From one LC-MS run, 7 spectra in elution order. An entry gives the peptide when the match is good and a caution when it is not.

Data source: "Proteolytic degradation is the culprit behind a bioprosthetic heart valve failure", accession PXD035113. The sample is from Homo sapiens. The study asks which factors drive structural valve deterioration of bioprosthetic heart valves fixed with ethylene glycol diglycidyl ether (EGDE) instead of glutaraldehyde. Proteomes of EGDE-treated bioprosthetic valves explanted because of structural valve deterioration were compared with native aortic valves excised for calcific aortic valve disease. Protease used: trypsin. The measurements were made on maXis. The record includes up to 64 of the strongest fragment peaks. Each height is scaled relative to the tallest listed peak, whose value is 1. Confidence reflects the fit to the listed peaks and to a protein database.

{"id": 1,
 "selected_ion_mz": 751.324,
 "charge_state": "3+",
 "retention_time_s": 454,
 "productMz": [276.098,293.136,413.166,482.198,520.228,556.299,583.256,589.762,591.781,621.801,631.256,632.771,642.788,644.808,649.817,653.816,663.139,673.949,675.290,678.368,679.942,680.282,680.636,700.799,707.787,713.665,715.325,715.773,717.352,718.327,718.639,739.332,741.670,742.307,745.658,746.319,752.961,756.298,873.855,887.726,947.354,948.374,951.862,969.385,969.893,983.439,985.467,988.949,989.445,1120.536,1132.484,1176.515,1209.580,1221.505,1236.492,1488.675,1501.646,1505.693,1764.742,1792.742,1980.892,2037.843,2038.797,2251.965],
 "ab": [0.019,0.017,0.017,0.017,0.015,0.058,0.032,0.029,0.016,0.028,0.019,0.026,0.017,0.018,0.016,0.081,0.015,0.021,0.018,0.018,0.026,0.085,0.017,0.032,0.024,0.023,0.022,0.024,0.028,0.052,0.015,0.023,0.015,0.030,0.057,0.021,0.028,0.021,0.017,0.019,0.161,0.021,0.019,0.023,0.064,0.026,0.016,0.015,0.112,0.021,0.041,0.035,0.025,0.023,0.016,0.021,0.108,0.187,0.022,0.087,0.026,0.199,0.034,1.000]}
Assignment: TLTSGGHAEHEGKPYC[+57.0215]NHPC[+57.0215] (0.70)
Explained peaks: 276.10 [y(2)]; 413.17 [y(3)]; 947.35 [y(7)]; 1132.48 [y(9)]; 631.26 [y(10)^2]; 1792.74 [y(15)]; 2037.84 [y(18)]; 988.95 [b(18)^2]; 644.81 [b(13)-NH3^2]; 745.66 [p-NH3^3]; 2251.97 [p]

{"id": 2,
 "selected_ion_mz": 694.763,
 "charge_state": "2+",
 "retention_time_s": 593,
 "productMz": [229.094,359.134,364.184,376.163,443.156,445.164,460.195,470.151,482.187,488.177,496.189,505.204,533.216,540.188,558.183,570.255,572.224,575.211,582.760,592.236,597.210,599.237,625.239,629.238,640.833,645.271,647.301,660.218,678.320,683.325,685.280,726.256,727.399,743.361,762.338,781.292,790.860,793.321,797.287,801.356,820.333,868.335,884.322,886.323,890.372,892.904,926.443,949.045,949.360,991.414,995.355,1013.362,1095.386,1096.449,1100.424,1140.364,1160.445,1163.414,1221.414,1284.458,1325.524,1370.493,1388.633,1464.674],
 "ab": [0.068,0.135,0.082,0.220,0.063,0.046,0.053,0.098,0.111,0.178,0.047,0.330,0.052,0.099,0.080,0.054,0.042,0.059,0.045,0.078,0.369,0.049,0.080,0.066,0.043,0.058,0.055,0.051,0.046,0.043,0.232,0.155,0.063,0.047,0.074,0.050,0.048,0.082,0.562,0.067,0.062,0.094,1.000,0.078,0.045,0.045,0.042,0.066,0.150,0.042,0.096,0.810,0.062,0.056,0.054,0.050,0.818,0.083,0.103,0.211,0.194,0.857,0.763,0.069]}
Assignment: GGGGYTC[+57.0215]QSGSGWD (0.35)
Explained peaks: 1160.45 [y(10)]; 229.09 [b(4)]; 781.29 [b(8)]; 868.34 [b(9)]; 359.13 [y(3)-H2O]; 995.36 [b(11)-NH3]

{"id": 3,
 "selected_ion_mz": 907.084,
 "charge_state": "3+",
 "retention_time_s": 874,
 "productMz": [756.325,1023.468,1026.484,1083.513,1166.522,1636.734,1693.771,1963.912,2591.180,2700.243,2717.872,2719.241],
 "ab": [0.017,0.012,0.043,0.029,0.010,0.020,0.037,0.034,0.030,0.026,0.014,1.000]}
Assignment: GAP[+15.9949]GDRGEP[+15.9949]GPP[+15.9949]GPAGFAGPP[+15.9949]GADGQP[+15.9949]GAK (0.30)
Explained peaks: 1026.48 [y(11)]; 1083.51 [y(12)]; 1963.91 [y(22)]; 2591.18 [y(28)]; 756.33 [b(8)]; 1023.47 [b(11)]; 1636.73 [b(18)]; 1693.77 [b(19)]; 1166.52 [b(26)^2]; 2719.24 [p]

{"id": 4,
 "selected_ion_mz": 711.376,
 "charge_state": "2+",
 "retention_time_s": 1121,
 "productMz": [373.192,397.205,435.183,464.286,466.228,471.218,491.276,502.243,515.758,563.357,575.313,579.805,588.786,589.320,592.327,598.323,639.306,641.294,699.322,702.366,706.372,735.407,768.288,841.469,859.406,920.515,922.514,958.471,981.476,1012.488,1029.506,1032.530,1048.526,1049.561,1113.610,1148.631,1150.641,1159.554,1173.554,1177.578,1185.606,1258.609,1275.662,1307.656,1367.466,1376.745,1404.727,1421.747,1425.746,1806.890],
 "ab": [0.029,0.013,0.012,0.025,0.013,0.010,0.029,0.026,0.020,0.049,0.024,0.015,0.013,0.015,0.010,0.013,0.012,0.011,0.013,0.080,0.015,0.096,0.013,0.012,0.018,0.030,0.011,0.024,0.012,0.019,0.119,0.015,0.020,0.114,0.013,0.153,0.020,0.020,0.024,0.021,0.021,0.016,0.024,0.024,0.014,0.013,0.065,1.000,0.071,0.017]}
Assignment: C[+57.0215]LVEK[+57.0215]GDVAFVK (0.60); C[+57.0215]LVEKGD[+57.0215]VAFVK (0.10)
These differ only in where the modification sits.
Explained peaks (top candidate): 464.29 [y(4)]; 563.36 [y(5)]; 735.41 [y(7)]; 920.52 [y(8)]; 1049.56 [y(9)]; 1148.63 [y(10)]; 373.19 [b(3)]; 502.24 [b(4)]; 859.41 [b(7)]; 958.47 [b(8)]; 1029.51 [b(9)]; 588.79 [b(10)^2]; 1275.66 [b(11)]; 1032.53 [y(9)-NH3]; 471.22 [b(8)-NH3^2]; 1012.49 [b(9)-NH3]; 1159.55 [b(10)-NH3]; 1258.61 [b(11)-NH3]; 702.37 [p-H2O^2]; 1421.75 [p]

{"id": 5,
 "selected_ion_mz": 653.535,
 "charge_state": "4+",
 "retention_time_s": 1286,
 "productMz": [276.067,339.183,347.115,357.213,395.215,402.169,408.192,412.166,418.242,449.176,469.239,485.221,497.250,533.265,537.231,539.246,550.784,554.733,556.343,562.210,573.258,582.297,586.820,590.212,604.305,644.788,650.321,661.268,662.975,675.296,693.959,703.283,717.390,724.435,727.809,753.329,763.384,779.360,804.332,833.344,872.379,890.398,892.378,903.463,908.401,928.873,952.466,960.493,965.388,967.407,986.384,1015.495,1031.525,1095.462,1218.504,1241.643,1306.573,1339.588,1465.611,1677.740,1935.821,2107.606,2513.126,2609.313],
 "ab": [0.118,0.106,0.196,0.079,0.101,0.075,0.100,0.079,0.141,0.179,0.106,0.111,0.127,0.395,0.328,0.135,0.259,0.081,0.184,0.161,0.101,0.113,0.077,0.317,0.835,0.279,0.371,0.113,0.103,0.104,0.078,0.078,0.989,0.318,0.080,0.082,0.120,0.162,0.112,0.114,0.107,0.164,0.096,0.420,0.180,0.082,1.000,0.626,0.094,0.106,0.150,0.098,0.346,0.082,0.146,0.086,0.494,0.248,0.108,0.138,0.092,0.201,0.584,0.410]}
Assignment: DKAT[-18.0106]FGC[+57.0215]HDGYSLDGPEEIEC[+57.0215]TK (0.10); DKATFGC[+57.0215]HD[-18.0106]GYSLDGPEEIEC[+57.0215]TK (0.10); D[-18.0106]KATFGC[+57.0215]HDGYSLDGPEEIEC[+57.0215]TK (0.10); DKATFGC[+57.0215]HDGYS[-18.0106]LDGPEEIEC[+57.0215]TK (0.05)
These differ only in where the modification sits.
Explained peaks (top candidate): 408.19 [y(3)]; 537.23 [y(4)]; 650.32 [y(5)]; 779.36 [y(6)]; 908.40 [y(7)]; 412.17 [b(11)^3]; 661.27 [b(12)^2]; 890.40 [y(7)-H2O]

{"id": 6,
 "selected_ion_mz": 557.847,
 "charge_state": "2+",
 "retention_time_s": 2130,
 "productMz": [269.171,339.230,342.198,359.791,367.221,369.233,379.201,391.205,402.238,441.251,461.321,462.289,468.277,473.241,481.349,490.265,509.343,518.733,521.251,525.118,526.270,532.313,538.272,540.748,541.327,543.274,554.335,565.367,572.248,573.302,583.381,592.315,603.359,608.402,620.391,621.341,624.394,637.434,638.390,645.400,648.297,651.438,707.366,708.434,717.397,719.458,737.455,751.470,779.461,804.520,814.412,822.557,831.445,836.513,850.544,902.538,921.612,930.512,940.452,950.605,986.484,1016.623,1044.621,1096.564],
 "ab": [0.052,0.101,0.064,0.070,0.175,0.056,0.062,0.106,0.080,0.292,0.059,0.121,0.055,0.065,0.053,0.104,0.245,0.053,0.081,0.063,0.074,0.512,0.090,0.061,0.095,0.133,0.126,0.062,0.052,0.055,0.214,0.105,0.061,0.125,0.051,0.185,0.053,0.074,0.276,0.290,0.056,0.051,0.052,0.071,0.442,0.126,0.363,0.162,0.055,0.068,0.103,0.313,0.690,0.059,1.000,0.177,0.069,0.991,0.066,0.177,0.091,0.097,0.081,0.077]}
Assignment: VLEKLPGLVF (0.99)
Elemental formula: C55H91N11O13 | Explained intensity: 28% | Cleavages seen: 6 of 9 | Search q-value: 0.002
Explained peaks: 532.31 [y(5)]; 645.40 [y(6)]; 902.54 [y(8)]; 342.20 [b(3)]; 583.38 [b(5)]; 737.46 [b(7)]; 369.23 [b(7)^2]; 850.54 [b(8)]; 565.37 [b(5)-H2O]; 719.46 [b(7)-H2O]

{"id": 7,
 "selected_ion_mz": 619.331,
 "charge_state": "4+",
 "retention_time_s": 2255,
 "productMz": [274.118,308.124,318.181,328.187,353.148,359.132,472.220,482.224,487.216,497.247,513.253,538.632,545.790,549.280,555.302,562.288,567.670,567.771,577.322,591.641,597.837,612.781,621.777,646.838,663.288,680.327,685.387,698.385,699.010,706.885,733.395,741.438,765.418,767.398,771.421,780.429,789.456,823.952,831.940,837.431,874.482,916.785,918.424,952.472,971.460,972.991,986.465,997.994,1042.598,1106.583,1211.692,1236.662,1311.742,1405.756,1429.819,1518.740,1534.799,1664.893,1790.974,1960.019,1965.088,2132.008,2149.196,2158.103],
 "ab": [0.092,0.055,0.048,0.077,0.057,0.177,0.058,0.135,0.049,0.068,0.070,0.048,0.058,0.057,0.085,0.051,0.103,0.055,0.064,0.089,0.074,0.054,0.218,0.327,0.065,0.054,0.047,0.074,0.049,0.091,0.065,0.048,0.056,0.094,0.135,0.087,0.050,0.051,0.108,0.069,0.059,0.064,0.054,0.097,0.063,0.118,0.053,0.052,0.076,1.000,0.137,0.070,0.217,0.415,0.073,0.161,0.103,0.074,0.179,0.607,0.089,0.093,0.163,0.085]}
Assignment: VLDWGLQEQLWPHMEALRPR (0.90)
Elemental formula: C113H172N32O29S | Explained intensity: 27% | Cleavages seen: 6 of 19 | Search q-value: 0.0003
Explained peaks: 741.44 [y(6)]; 1106.58 [y(9)]; 646.84 [y(10)^2]; 1405.76 [y(11)]; 831.94 [y(13)^2]; 328.19 [b(3)]; 472.22 [int(LDWG)]